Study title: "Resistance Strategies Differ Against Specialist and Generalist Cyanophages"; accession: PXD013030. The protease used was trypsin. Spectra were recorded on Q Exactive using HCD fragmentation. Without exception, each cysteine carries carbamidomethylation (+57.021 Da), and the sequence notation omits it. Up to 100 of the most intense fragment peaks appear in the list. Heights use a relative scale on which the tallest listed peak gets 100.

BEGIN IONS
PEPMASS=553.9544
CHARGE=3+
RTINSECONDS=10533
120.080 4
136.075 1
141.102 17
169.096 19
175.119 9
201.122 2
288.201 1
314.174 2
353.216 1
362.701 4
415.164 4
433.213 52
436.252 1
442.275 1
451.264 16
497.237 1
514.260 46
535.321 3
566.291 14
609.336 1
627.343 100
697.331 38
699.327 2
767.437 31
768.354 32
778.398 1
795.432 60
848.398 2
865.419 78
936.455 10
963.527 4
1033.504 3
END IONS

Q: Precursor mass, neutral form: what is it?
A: The m/z less the proton mass (1.00728), all multiplied by 3, is 1658.841 Da.

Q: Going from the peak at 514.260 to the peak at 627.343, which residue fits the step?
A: A residue mass of 113.084, that of leucine or isoleucine (L/I), matches the observed gap of 113.083.

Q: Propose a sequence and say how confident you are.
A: {"RLEDLPAPAMDYLR": "very strong"}

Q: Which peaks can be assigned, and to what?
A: immonium Y = 136.075 | int(PA-CO) = 141.102 | int(PA) = 169.096 | y1 = 175.119 | y2 = 288.201 | b5 2+ = 314.174 | b6 2+ = 362.701 | int(PAMD) = 415.164 | y7 2+ = 433.213 | y3 = 451.264 | b4-NH3 = 497.237 | b4 = 514.260 | y4 = 566.291 | b5-H2O = 609.336 | b5 = 627.343 | y5 = 697.331 | a7 = 767.437 | b7 = 795.432 | y7-NH3 = 848.398 | y7 = 865.419 | y8 = 936.455 | b9 = 963.527 | y9 = 1033.504

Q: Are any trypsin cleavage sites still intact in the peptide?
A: It contains 1, located after R1.